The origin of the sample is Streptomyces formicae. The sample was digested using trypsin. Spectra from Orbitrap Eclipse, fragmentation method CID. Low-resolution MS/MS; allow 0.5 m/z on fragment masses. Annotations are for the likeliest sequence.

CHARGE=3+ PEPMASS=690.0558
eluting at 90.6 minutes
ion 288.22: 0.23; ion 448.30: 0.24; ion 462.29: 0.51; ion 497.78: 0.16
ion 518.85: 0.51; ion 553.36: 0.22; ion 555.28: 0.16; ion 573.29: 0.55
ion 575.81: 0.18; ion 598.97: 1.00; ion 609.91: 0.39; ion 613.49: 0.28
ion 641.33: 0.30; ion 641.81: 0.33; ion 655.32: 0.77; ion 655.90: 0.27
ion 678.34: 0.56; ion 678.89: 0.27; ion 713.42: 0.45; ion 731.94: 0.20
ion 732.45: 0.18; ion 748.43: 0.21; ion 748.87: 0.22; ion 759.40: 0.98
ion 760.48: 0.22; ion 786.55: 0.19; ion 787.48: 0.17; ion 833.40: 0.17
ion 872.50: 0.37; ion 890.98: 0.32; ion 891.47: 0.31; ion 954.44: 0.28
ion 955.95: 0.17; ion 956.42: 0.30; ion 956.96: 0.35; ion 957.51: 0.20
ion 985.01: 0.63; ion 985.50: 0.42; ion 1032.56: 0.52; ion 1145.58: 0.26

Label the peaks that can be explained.
b8 2+ 598.97; y7 759.40; b9 2+ 655.32; y12 2+ 678.34; y5 573.29; y9 1032.56; b6 2+ 462.29; b7 2+ 518.85; b4 713.42; y8 872.50; b14 2+ 890.98; y10 1145.58; y2 288.22; y7 13C 760.48; b11 2+ 748.87; b13 2+ 833.40; y5-H2O 555.28

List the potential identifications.
  [TMTpro]-HGLTPILC[Carbamidomethyl]IGEGLDIR (firm)

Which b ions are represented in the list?
b4, b6, b7, b8, b9, b11, b13 and b14.